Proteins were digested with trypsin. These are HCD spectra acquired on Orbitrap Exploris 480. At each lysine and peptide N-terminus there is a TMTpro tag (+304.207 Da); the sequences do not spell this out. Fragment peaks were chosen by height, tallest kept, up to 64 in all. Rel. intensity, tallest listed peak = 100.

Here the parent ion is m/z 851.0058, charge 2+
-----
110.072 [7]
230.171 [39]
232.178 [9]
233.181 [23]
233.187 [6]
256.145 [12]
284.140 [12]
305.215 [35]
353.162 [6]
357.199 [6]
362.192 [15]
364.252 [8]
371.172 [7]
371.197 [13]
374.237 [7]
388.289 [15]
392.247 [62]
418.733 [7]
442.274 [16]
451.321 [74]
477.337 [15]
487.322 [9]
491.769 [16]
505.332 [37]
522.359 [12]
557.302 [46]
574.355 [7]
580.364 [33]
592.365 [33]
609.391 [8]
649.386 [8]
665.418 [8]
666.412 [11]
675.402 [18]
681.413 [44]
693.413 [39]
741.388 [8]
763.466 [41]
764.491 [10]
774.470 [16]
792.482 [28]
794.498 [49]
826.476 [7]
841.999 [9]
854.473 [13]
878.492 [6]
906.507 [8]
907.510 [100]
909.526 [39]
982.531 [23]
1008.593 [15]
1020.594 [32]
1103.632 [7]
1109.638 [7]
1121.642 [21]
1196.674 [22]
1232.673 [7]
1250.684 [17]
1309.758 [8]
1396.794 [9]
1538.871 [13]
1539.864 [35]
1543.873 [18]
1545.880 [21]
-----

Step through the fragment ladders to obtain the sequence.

Given a precursor m/z of 851.0058 and a charge of 2+, the neutral mass equals 1699.997 Da.

y ions in order from the C-terminus, measured from water plus a proton (19.018):
y1 451.321: +432.303 = K(+304.21)
y2 580.364: +129.043 = E
y3 681.413: +101.049 = T
y4 794.498: +113.085 = L/I
y5 909.526: +115.028 = D
y6 1008.593: +99.067 = V
y7 1109.638: +101.045 = T
y8 1196.674: +87.036 = S
y9 1309.758: +113.084 = L/I
Delta (MH+ - last y): 391.25 = S with the terminal +304.21

The b ladder begins at 1.007 (a proton) and is read from the N-terminus:
b1 392.247: +391.240 = S with the terminal +304.21
b2 505.332: +113.085 = L/I
b3 592.365: +87.033 = S
b4 693.413: +101.048 = T
b5 792.482: +99.069 = V
b6 907.510: +115.028 = D
b7 1020.594: +113.084 = L/I
b8 1121.642: +101.048 = T
b9 1250.684: +129.042 = E
Final b -> MH+ less water: 432.31 = K(+304.21)

For the matched peptide, SISTVDLTEK, the calculated mass is 1699.985 Da. The masses do not tell L from I, so that choice is not read from the ladders.

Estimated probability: 0.99
Ions assigned:
451.321	y1+
580.364	y2+
681.413	y3+
794.498	y4+
909.526	y5+
1008.593	y6+
1109.638	y7+
1196.674	y8+
1309.758	y9+
392.247	b1+
505.332	b2+
592.365	b3+
693.413	b4+
792.482	b5+
907.510	b6+
1020.594	b7+
1121.642	b8+
1250.684	b9+
487.322	b2-H2O+
574.355	b3-H2O+
675.402	b4-H2O+
774.470	b5-H2O+
1103.632	b8-H2O+
1232.673	b9-H2O+
364.252	a1+
477.337	a2+
665.418	a4+
764.491	a5+
841.999	parent-H2O++
305.215	intact tag
Probable second peptide in the scan: HDPSLQPWSASYDPGSAK (3+), giving y2+ 522.359, b2+ 557.302, y3+ 609.391, y4+ 666.412, b4+ 741.388, y5+ 763.466, b5+ 854.473, y6+ 878.492, b6+ 982.531